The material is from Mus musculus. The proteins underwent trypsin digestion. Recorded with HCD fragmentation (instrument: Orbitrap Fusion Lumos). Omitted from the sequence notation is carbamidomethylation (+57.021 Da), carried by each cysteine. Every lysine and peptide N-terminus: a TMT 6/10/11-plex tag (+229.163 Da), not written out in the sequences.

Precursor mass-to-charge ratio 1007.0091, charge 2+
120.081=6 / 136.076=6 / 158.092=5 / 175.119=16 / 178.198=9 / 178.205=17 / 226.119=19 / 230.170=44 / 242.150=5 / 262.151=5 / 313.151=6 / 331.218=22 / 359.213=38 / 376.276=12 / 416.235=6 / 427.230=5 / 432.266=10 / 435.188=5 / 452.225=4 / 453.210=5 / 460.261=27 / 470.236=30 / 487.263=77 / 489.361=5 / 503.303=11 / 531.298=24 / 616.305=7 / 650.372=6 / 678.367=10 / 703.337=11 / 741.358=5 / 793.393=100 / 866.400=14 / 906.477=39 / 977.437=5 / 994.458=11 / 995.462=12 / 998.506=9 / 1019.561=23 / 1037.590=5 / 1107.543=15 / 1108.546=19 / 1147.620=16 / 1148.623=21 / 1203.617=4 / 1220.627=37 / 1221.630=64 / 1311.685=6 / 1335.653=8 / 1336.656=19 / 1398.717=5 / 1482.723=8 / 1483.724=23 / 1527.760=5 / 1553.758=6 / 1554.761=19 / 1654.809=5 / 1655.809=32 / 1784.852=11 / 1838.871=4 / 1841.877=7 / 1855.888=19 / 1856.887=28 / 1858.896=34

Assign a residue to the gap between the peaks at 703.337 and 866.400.
For a gap of 163.063, the match is tyrosine (Y), with residue mass 163.063.

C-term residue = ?
The residue is arginine (R).

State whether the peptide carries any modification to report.
No, none.

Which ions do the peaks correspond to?
120.081 [imm F]; 136.076 [imm Y]; 158.092 [y1-NH3]; 175.119 [y1]; 226.119 [internal PQ]; 230.170 [cleaved tag]; 242.150 [internal LQ]; 262.151 [y2]; 313.151 [internal PQS]; 331.218 [a1]; 359.213 [b1]; 432.266 [a2]; 435.188 [internal TAFD]; 460.261 [b2]; 470.236 [y4-NH3]; 487.263 [y4]; 503.303 [a3]; 531.298 [b3]; 616.305 [y5]; 650.372 [a4]; 678.367 [b4]; 703.337 [y6]; 793.393 [b5]; 866.400 [y7]; 906.477 [b6]; 977.437 [y8-NH3]; 994.458 [y8]; 995.462 [y8+i]; 1019.561 [b7]; 1107.543 [y9]; 1108.546 [y9+i]; 1147.620 [b8]; 1148.623 [b8+i]; 1220.627 [y10]; 1335.653 [y11]; 1482.723 [y12]; 1553.758 [y13]; 1654.809 [y14]

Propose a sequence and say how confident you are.
ETAFDILQYSEPQSR
Confidence: 99%

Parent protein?
Lactosylceramide alpha-2,3-sialyltransferase (St3gal5, O88829), residues 315 to 329.

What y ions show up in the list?
y1, y2, y4, y5, y6, y7, y8, y9, y10, y11, y12, y13 and y14.

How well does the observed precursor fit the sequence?
The m/z should be 1007.0100 in theory, so the error is -0.9 ppm.

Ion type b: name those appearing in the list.
b1, b2, b3, b4, b5, b6, b7 and b8.